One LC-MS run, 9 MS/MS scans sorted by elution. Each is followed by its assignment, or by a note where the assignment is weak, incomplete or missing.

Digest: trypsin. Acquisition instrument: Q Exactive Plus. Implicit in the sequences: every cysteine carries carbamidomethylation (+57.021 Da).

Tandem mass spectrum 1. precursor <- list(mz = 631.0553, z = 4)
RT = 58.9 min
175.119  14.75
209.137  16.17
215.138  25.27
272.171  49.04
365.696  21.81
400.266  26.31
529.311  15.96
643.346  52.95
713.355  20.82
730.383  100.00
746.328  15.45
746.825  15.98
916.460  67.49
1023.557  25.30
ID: IEGHKEIHCSEN(deam)GLWSNEKPR - possible, 55%; else IEGHKEIHCSENGLWSNEKPR selected as M+1 - unlikely, 35%
What each peak is, assuming the first: 730.383 = y6; 916.460 = y7; 643.346 = y5; 272.171 = y2; 400.266 = y3; 215.138 = a2; 365.696 = y6^2; 713.355 = y6-17; 746.825 = b13^2; 529.311 = y4; 175.119 = y1

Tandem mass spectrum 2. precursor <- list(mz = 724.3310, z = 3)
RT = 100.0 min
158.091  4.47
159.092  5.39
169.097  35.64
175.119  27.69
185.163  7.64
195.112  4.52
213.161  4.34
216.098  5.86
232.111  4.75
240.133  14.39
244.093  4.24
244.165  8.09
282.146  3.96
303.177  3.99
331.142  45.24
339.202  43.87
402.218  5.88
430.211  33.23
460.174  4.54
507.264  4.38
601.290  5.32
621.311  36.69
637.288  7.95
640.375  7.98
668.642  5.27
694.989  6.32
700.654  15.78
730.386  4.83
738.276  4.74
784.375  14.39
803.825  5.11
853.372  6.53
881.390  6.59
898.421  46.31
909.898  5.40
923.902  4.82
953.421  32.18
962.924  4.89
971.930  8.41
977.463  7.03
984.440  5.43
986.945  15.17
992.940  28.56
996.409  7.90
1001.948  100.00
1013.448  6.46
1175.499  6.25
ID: APPSIVLGQEQDNYGGGFQR + a calcium ion in place of two protons (+37.947 Da) (site open) - probable, 90%
What each peak is: 1001.948 = y18^2; 898.421 = y8; 621.311 = y6; 169.097 = b2; 953.421 = y17^2; 992.940 = y18-18^2; 175.119 = y1; 700.654 = y19^3; 784.375 = y7; 996.409 = y9-17; 185.163 = int(IV-28); 881.390 = y8-17; 853.372 = y15^2; 1013.448 = y9; 216.098 = int(QD-28); 909.898 = y16^2; 803.825 = y14^2; 738.276 = y13-18^2; 195.112 = int(PP); 158.091 = y1-17; 507.264 = y4; 213.161 = int(IV); 244.093 = int(QD); 303.177 = y2; 282.146 = int(PPS)

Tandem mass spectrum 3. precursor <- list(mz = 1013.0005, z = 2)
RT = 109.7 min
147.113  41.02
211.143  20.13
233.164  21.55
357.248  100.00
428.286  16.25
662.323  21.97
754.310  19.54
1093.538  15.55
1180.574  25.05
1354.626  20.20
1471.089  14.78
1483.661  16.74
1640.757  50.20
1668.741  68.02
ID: IFNNGADLSGITEENAPLK plus a sodium ion in place of a proton (+21.982 Da), site not determined - possible, 40%
What each peak is: 357.248 = y3; 1668.741 = b16; 1640.757 = a16; 147.113 = y1; 1180.574 = y11; 233.164 = a2; 1354.626 = b13; 211.143 = int(PL); 1483.661 = b14; 428.286 = y4; 1093.538 = y10

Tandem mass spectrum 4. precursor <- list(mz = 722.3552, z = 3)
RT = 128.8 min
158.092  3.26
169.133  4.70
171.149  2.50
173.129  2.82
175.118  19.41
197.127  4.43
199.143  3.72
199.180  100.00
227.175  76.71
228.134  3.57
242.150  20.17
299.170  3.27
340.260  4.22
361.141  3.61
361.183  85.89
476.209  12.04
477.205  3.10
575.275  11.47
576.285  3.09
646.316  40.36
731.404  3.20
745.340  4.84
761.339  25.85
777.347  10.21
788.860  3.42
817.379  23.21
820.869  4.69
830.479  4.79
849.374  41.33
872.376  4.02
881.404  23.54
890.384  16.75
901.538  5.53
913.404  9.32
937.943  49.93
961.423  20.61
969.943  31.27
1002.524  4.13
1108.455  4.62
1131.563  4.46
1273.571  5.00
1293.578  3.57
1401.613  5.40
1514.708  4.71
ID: no peptide assigned

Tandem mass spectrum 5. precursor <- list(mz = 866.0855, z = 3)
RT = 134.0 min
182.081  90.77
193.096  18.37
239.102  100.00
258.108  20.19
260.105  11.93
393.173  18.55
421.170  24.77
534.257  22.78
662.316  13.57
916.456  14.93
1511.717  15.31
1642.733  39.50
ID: AGEYIEASYM(ox)NLQRPYTVAIAGY - probable, 85%
PTMs: oxidation on M10 | Formula: C117H174N28O37S
What each peak is: 239.102 = y2; 182.081 = y1; 421.170 = b4; 534.257 = b5; 258.108 = b3; 393.173 = a4

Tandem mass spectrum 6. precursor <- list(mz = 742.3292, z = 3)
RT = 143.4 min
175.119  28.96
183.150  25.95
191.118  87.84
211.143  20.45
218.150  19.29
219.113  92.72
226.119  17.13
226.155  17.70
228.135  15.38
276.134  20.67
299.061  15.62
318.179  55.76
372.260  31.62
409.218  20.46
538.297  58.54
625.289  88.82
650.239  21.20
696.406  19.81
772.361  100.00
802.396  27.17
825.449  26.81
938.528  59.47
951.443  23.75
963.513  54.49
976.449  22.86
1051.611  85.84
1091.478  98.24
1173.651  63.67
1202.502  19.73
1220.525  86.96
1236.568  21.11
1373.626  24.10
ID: TCSVSDIEIEN(deam)GFFSESFR - probable, 90%
PTMs: deamidation on N11 | Formula: C96H141N23O36S
What each peak is: 772.361 = y6; 1091.478 = y9; 625.289 = y5; 1220.525 = y10; 175.119 = y1; 976.449 = y8; 650.239 = b6; 409.218 = y3; 1202.502 = y10-18

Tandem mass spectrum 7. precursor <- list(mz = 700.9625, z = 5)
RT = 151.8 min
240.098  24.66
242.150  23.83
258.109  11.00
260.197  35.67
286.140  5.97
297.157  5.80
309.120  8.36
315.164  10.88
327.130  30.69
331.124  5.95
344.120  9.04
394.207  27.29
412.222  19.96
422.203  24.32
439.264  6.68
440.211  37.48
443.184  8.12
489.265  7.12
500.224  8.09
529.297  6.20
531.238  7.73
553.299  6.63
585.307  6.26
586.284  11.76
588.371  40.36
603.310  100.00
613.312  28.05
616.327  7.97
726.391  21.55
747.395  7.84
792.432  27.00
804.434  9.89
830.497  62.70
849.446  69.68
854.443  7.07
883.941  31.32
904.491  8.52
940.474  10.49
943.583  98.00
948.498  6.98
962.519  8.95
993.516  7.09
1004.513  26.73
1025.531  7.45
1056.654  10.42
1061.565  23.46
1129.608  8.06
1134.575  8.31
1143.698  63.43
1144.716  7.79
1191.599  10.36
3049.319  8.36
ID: SFQHLLQTLNRPDSELQLSTGN(deam)GLFVNNDLK selected as M+1 - probable, 90%
PTMs: deamidation on N22 | Formula: C153H243N43O51
What each peak is: 603.310 = y5; 849.446 = y7; 260.197 = y2; 883.941 = b15^2; 613.312 = b5; 1004.513 = b17^2; 726.391 = b6; 586.284 = y5-17; 940.474 = b16^2; 1191.599 = y11; 344.120 = int(NND); 962.519 = y8; 1134.575 = y10; 443.184 = int(VNND); 500.224 = b4; 489.265 = y4; 854.443 = b7; 585.307 = y5-18; 286.140 = int(N(deam)GL); 331.124 = int(TGN(deam)G)

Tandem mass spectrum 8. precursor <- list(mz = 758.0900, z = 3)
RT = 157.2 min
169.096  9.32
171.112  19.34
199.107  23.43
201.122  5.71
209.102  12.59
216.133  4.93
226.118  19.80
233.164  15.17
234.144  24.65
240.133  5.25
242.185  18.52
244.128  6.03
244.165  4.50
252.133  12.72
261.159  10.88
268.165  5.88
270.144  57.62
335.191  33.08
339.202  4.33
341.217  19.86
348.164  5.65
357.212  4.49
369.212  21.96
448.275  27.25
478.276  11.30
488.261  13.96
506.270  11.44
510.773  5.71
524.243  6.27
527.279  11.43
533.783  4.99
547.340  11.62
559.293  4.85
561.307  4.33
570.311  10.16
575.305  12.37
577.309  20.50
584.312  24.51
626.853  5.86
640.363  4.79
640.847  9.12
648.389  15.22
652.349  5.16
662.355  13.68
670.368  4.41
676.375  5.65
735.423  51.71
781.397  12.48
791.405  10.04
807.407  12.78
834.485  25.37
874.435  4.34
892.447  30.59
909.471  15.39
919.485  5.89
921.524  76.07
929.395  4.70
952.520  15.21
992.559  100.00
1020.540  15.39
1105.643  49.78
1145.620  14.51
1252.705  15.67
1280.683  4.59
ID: TPAVHASLDKFLASVSTVLTSK - possible, 50%; else TPAVHASLDKFIASVSTVLTSK - possible, 50%
What each peak is, assuming the first: 992.559 = y10; 921.524 = y9; 270.144 = b3; 735.423 = y7; 1105.643 = y11; 335.191 = y3; 892.447 = b9; 448.275 = y4; 834.485 = y8; 234.144 = y2; 584.312 = b11^2; 199.107 = b2; 369.212 = b4; 577.309 = b6; 341.217 = a4; 171.112 = a2; 1252.705 = y12; 1020.540 = b10; 648.389 = y6; 952.520 = y18^2; 233.164 = int(FL-28); 488.261 = b5-18; 252.133 = b3-18; 209.102 = int(HA); 575.305 = b11-18^2; 547.340 = y5; 506.270 = b5; 478.276 = a5; 261.159 = int(FL); 169.096 = int(PA); 640.847 = b12^2; 244.128 = int(DK); 268.165 = int(PAV); 626.853 = y12^2; 201.122 = int(SL); 510.773 = b10^2; 676.375 = b13^2; 216.133 = y2-18; 559.293 = b6-18; 1280.683 = b12; 357.212 = int(LDK); 874.435 = b9-18

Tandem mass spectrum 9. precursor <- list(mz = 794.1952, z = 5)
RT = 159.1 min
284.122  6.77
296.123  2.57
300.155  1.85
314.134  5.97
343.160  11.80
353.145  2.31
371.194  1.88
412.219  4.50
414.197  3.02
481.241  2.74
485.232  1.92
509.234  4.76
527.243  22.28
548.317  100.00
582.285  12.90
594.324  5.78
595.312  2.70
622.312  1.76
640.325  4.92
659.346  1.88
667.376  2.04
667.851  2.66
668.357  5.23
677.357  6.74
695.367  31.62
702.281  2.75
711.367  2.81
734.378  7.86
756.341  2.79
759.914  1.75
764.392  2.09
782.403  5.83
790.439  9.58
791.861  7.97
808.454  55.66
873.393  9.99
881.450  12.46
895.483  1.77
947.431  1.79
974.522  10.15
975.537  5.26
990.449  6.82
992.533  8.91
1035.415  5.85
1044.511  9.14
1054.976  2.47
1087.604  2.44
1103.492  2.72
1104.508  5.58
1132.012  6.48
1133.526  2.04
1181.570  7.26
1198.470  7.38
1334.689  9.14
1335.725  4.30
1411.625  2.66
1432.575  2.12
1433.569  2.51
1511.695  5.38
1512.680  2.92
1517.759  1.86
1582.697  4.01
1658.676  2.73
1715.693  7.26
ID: TITHELLPSINDIAAIGPESFYATNDHYFADPYLR selected as M+2 - confident, 99%
PTMs: none | Formula: C182H266N44O56
What each peak is: 548.317 = y4; 808.454 = b7; 695.367 = b6; 527.243 = int(PSIND); 582.285 = b5; 881.450 = y7; 343.160 = int(IND); 974.522 = b9-18; 873.393 = y14^2; 790.439 = b7-18; 1044.511 = y8; 1334.689 = b12; 992.533 = b9; 791.861 = y13^2; 734.378 = y6; 1181.570 = y9; 990.449 = y16^2; 284.122 = int(GPE); 677.357 = b6-18; 1132.012 = y19^2; 314.134 = int(PES); 1511.695 = y12; 668.357 = b12^2+i; 640.325 = int(PSINDI); 412.219 = int(PSIN); 1582.697 = y13; 414.197 = int(NDIA); 756.341 = y12^2; 481.241 = int(ITHE); 1103.492 = y18^2; 667.851 = b12^2; 296.123 = int(PES-18); 1054.976 = y17^2; 1087.604 = b10-18; 667.376 = a6; 371.194 = int(DIAA); 659.346 = b12-17^2; 300.155 = int(DIA); 759.914 = b14^2